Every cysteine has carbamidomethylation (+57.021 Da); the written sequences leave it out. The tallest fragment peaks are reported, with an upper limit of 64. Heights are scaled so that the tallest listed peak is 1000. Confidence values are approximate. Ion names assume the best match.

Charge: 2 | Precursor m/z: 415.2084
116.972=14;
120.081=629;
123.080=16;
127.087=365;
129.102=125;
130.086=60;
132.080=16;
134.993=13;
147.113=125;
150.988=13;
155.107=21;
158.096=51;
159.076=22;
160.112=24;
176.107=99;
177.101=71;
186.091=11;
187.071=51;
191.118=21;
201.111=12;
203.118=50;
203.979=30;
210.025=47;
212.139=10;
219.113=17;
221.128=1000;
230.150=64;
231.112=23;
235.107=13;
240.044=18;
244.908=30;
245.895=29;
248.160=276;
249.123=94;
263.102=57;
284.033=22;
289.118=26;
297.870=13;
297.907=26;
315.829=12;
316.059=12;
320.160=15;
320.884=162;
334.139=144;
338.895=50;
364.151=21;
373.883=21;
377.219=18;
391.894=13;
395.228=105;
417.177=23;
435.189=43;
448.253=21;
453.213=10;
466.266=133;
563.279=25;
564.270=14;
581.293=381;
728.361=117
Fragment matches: 120.08 = imm F, 129.10 = y1-H2O, 130.09 = y1-NH3, 147.11 = y1, 159.08 = int DA-CO, 187.07 = int DA, 191.12 = int AF-CO, 219.11 = int AF, 221.13 = a2, 230.15 = y2-H2O, 231.11 = b2-H2O, 235.11 = int FD-CO, 248.16 = y2, 249.12 = b2, 263.10 = int FD, 320.16 = int AFT, 334.14 = int FDA, 364.15 = b3, 377.22 = y3-H2O, 395.23 = y3, 417.18 = b4-H2O, 435.19 = b4, 448.25 = y4-H2O, 466.27 = y4, 563.28 = y5-H2O, 564.27 = y5-NH3, 581.29 = y5, 728.36 = y6
Peptide: TFDAFTK, high
Formula: C39H56N8O12 | Calculated mass: 828.4018 Da | Error: +0.6 ppm | Explained intensity: 74% | Backbone bonds with an ion: 6 of 6 | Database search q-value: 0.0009 | Order not shown by the fragments: none

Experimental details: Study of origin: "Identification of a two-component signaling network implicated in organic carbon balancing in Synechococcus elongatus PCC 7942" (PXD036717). Source organism: Synechococcus elongatus PCC 7942 = FACHB-805. Sample conditions: strain: PCC 7942; material: cells; genotype: sucrose export strain (CscB-SPS); extract: streptavidin-enriched biotinylated proteins; comparison: ManS-APEX2 bait versus parent strain without fusion. Proteins were cut into peptides with trypsin. Note that the instrument was Q Exactive. Fragments with a clear isotope pattern were recalculated as singly charged ions.